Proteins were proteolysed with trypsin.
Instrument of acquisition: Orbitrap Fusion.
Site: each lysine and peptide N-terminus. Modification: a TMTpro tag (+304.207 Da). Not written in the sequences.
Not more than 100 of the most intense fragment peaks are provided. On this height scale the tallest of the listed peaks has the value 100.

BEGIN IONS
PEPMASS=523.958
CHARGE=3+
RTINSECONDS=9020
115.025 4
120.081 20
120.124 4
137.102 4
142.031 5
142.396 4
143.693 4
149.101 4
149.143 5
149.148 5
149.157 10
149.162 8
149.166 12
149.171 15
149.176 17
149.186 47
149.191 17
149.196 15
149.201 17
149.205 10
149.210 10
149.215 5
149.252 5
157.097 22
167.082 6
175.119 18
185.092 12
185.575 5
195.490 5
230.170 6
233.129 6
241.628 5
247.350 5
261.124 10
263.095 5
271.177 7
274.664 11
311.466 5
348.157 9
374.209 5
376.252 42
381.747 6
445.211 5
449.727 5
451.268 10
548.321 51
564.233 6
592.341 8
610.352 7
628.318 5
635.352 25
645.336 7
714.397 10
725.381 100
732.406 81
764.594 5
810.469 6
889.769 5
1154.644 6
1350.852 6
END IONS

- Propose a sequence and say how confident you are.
  AFSDIPSPYLR - 0.99

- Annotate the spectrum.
  * 725.381 = b4+
* 732.406 = y6+
* 548.321 = y4+
* 376.252 = b1+
* 635.352 = y5+
* 157.097 = internal PS-CO
* 120.081 = immonium F
* 175.119 = y1+
* 185.092 = internal PS
* 274.664 = y4++
* 451.268 = y3+
* 714.397 = y6-H2O+
* 261.124 = internal PY
* 348.157 = internal SPY
* 592.341 = b3-H2O+
* 271.177 = y2-NH3+
* 610.352 = b3+
* 167.082 = internal PS-H2O
* 233.129 = internal PY-CO
* 374.209 = internal PYL
* 445.211 = internal PSPY

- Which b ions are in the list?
  b1, b3 and b4.

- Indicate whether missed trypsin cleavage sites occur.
  No missed cleavages.

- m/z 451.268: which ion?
  Peak m/z 451.268 -> y3+: the last 3 residues (YLR), charge 1+.